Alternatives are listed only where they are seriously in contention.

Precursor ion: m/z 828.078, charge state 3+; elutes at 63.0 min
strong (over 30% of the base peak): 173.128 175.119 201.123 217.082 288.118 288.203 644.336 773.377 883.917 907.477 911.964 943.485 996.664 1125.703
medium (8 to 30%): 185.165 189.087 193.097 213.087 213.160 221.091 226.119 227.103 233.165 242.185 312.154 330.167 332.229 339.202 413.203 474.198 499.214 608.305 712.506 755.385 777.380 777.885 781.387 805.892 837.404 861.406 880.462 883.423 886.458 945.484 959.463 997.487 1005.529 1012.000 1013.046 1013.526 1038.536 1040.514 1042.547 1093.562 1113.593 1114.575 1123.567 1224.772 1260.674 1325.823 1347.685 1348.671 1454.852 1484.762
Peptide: SEAWWPQLHSFAVGLEGSPDLR 0.99
Formula: C114H164N30O33 | Calculated mass: 2481.2077 Da | Measured neutral mass: 2481.212 Da | Order not shown by the fragments: S1-E2, P6-L8, G17-P19
Peak identities: 288.203 = y2, 943.485 = y9, 911.964 = y17^2, 644.336 = y6, 217.082 = b2, 175.119 = y1, 773.377 = y7, 288.118 = b3, 1347.685 = y13, 474.198 = b4, 1260.674 = y12, 189.087 = a2, 1113.593 = y11, 413.203 = internal SPDL, 886.458 = y8, 1042.547 = y10, 1484.762 = y14, 1040.514 = b19^2, 339.202 = internal PQL

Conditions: Digestion protease: trypsin. The spectra come from Q Exactive HF, and fragmentation was by HCD.